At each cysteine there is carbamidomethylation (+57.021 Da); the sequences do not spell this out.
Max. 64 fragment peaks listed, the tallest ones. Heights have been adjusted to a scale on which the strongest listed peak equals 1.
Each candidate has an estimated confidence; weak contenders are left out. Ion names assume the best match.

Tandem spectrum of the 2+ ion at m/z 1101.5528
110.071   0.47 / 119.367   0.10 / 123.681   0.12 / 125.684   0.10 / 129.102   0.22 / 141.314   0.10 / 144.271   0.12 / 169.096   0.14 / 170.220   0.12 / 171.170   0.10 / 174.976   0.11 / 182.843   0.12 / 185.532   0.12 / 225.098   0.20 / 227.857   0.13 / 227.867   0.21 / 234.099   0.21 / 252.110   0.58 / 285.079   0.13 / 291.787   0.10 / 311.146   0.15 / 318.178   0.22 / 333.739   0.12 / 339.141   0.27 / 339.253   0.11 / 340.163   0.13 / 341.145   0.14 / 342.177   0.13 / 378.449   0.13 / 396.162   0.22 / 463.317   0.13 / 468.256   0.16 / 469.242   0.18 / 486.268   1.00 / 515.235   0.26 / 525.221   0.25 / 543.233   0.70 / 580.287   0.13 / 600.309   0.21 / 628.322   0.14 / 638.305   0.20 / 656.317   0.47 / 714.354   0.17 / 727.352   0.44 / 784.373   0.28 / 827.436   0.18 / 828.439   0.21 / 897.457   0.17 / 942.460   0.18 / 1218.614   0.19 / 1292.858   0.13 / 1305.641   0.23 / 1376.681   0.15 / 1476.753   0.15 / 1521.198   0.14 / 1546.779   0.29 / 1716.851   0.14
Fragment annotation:
* 318.178 = y3
* 486.268 = y5
* 600.309 = y6
* 714.354 = y7
* 827.436 = y8
* 942.460 = y9
* 1218.614 = y11
* 1305.641 = y12
* 1546.779 = y15
* 252.110 = b3
* 339.141 = b4
* 396.162 = b5
* 543.233 = b6
* 656.317 = b7
* 727.352 = b8
* 784.373 = b9
* 897.457 = b10
* 1716.851 = b17
* 129.102 = y1-H2O
* 469.242 = y5-NH3
* 234.099 = b3-H2O
* 525.221 = b6-H2O
* 638.305 = b7-H2O
* 311.146 = a4
* 515.235 = a6
* 628.322 = a7
* 169.096 = internal-PA
* 225.098 = internal-HS
* 340.163 = internal-NPAG
* 342.177 = internal-LNN
* 110.071 = immonium H
Leading candidate: GGHSGFLAGLSYLDLNNPAGNK, 99%
PTMs: none | Theoretical neutral mass: 2201.0865 Da | Mass error: +2.1 ppm | Intensity explained: 72% | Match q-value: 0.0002 | Residues whose order the peaks leave open: G1-H3, Y12-L13, P18-A19, G20-K22

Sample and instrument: Enzymatic digestion was performed using trypsin. Instrument: Q Exactive.